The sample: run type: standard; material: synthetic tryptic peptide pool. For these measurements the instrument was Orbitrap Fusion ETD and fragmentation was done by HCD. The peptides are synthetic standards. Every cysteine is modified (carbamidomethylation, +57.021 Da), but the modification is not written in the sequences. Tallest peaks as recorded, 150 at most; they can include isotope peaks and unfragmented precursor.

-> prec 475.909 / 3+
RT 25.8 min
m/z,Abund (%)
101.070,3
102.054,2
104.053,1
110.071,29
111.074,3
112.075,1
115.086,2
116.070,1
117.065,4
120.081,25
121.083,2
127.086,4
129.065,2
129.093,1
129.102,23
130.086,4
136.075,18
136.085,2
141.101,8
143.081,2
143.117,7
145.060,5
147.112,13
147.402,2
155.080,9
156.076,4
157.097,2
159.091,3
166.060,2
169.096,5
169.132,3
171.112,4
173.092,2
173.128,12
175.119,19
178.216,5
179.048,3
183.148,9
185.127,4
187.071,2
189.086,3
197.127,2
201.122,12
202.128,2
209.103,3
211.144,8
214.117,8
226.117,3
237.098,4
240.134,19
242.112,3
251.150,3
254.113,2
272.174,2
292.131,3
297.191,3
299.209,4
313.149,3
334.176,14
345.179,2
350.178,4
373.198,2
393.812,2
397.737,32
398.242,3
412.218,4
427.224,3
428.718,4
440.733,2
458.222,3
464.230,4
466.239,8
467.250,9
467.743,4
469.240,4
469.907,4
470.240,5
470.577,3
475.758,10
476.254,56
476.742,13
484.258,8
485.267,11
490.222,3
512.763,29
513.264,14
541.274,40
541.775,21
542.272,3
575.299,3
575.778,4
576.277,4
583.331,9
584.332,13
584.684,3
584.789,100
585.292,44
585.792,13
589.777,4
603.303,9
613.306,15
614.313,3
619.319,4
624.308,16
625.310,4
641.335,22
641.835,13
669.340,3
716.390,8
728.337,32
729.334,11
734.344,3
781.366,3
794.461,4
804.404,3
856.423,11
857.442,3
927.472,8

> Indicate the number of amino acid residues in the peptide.
13 amino acid residues.

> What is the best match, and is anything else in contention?
- GSLSGPAKDFYQR 0.99

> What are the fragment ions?
m/z 584.789: y10 2+
m/z 585.292: y10 2+ 13C
m/z 541.274: y9 2+
m/z 728.337: y5
m/z 512.763: y8 2+
m/z 120.081: immonium F
m/z 641.335: y11 2+
m/z 541.775: y9 2+ 13C
m/z 175.119: y1
m/z 240.134: b3-H2O
m/z 136.075: immonium Y
m/z 613.306: y4
m/z 513.264: y8 2+ 13C
m/z 585.792: y10 2+ 13C2
m/z 641.835: y11 2+ 13C
m/z 201.122: internal SL
m/z 173.128: internal SL-CO
m/z 856.423: y6
m/z 729.334: y5 13C
m/z 155.080: internal GP
m/z 141.101: internal PA-CO
m/z 466.239: y3
m/z 927.472: y7
m/z 145.060: b2
m/z 470.240: prec-NH3 3+
m/z 169.096: internal PA
m/z 575.778: y10-H2O 2+
m/z 412.218: internal PAKD
m/z 117.065: a2
m/z 127.086: internal GP-CO
m/z 469.907: prec-H2O 3+
m/z 576.277: y10-H2O 2+ 13C
m/z 464.230: y7 2+
m/z 428.718: y6 2+
m/z 313.149: internal SGPA
m/z 297.191: internal PAK
m/z 226.117: internal GPA
m/z 101.070: immonium Q
m/z 470.577: prec-NH3 3+ 13C
m/z 242.112: internal SGP
m/z 292.131: internal YQ
m/z 542.272: y9 2+ 13C2
m/z 614.313: y4 13C
m/z 345.179: b4
m/z 121.083: immonium F 13C
m/z 202.128: internal SL 13C

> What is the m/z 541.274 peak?
The ion observed at m/z 541.274 is y9 2+. It represents the last 9 residues (GPAKDFYQR), charge 2+.

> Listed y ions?
y1, y3, y4, y5, y6, y7, y8, y9, y10 and y11.

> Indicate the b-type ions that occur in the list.
b2 and b4.